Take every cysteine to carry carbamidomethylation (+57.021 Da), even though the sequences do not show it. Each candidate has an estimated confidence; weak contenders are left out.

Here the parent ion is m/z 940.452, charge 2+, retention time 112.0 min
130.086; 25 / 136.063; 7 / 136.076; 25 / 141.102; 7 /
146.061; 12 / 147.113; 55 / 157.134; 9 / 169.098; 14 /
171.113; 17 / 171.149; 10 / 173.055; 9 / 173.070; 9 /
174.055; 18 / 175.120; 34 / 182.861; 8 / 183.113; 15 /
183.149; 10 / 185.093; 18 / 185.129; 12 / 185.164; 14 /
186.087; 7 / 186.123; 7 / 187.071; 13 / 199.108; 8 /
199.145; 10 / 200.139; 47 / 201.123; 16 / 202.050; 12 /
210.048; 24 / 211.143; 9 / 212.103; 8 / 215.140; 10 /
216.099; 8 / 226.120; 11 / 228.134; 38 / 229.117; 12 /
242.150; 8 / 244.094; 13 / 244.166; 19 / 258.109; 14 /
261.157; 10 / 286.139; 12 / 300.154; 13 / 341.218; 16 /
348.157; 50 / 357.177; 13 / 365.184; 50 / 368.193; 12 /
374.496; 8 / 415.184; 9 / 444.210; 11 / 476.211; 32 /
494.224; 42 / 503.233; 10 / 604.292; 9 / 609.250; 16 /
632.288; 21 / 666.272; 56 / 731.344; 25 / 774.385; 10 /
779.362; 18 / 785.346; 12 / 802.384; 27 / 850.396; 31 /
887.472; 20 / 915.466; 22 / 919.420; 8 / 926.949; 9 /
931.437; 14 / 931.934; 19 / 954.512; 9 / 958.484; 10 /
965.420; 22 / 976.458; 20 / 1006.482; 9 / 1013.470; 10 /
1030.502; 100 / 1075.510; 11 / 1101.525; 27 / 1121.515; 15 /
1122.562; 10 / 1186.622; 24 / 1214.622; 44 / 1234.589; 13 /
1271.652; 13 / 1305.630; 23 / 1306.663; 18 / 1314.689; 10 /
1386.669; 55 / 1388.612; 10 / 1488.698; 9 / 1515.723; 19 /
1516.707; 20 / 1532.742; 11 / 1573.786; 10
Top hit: RMSQEVAIDALGDEW(diox)K (90%)
Modified residues: dioxidation on W15
Theoretical neutral mass: 1878.8782 Da
Matched intensity: 60%
Backbone bonds with an ion: 12 of 15
Organism: Caenorhabditis elegans
Interpreted peaks: b9 = 1030.502 | y5 = 666.272 | b13 = 1386.669 | y1 = 147.113 | y2 = 365.184 | y2-NH3 = 348.157 | b11 = 1214.622 | y3 = 494.224 | y3-H2O = 476.211 | y7 = 850.396 | b10 = 1101.525 | b7 = 802.384 | y1-NH3 = 130.086 | b6 = 731.344 | a11 = 1186.622 | y8 = 965.420 | b8 = 915.466 | b5 = 632.288 | a8 = 887.472 | precursor-NH3^2 = 931.934 | b14 = 1515.723 | y6 = 779.362 | VA internal = 171.113 | EV-CO internal = 201.123 | y4 = 609.250 | QE internal = 258.109 | precursor-H2O^2 = 931.437 | b3-H2O = 357.177 | EVA internal = 300.154 | b12 = 1271.652 | DA internal = 187.071 | b7-NH3 = 785.346 | AI internal = 185.129 | EV internal = 229.117 | LGD internal = 286.139 | SQEV internal = 444.210 | b4 = 503.233 | b9-NH3 = 1013.470 | GD internal = 173.055 | y13-NH3 = 1488.698 | LGDE internal = 415.184 | a5 = 604.292 | AI-CO internal = 157.134 | ALG internal = 242.150 | SQ internal = 216.099

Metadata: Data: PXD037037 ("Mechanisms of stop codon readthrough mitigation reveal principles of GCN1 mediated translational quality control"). Species in the dataset: Caenorhabditis elegans and Homo sapiens. Digest: trypsin. The mass spectrometer used was Q Exactive HF, with HCD as the fragmentation method.